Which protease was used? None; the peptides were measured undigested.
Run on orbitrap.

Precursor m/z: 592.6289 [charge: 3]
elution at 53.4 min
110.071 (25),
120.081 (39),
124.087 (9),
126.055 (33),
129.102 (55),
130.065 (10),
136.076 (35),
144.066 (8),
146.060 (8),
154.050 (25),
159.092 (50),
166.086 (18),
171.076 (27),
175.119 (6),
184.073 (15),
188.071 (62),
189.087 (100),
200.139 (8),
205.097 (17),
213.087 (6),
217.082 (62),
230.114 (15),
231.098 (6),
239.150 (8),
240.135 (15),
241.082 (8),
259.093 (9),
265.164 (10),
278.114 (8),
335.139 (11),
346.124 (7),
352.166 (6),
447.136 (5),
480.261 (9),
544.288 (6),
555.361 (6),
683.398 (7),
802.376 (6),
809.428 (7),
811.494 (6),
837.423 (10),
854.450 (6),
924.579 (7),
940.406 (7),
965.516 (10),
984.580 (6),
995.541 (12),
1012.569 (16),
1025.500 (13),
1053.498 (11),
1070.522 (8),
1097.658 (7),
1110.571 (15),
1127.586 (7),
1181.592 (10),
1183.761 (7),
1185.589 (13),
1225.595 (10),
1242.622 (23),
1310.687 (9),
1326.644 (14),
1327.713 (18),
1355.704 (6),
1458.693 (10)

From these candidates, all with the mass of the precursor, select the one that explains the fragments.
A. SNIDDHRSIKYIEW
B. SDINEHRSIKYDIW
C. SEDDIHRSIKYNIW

C: SEDDIHRSIKYNIW. Tally of matched b and y ions: 1 for A, 2 for B and 7 for C.

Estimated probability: 99%
Peak assignments:
205.097 y1
217.082 b2
447.136 b4
940.406 b8
1053.498 b9
1181.592 b10
1458.693 b12
1326.644 b11-18
189.087 a2
1025.500 a9
110.071 H immonium
136.076 Y immonium
159.092 W immonium